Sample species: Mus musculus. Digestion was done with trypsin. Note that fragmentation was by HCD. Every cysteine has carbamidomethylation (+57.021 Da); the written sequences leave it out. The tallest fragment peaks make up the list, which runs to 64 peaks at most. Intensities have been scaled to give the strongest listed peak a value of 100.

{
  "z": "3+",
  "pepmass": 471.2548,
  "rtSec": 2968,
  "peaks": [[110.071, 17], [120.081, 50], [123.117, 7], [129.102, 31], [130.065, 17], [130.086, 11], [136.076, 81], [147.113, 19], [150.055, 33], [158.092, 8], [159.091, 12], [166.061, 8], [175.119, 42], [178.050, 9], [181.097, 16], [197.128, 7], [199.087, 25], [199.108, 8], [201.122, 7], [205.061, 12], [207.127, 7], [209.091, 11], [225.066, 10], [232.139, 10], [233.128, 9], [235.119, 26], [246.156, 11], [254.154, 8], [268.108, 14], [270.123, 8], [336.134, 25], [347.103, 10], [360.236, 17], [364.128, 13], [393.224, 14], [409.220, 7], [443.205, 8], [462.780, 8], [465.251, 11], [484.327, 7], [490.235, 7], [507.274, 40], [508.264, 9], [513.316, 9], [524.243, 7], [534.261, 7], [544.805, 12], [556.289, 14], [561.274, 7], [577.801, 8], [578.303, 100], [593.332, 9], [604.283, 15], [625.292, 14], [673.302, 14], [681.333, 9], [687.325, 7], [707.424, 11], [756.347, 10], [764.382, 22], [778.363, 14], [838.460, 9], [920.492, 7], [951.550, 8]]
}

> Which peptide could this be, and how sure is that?
EPPHLMSIFKGR
How sure: 99%

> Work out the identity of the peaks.
| m/z | ion |
|---|---|
| 110.071 | immonium H |
| 120.081 | immonium F |
| 158.092 | y(1)-NH3 |
| 175.119 | y(1) |
| 199.108 | a(2) |
| 209.091 | b(2)-H2O |
| 232.139 | y(2) |
| 254.154 | y(4)^2 |
| 360.236 | y(3) |
| 443.205 | b(4)-H2O |
| 465.251 | prec-H2O^3 |
| 544.805 | y(9)^2 |
| 556.289 | b(5)-H2O |
| 593.332 | y(10)^2 |
| 687.325 | b(6)-H2O |
| 707.424 | y(6) |
| 838.460 | y(7) |
| 951.550 | y(8) |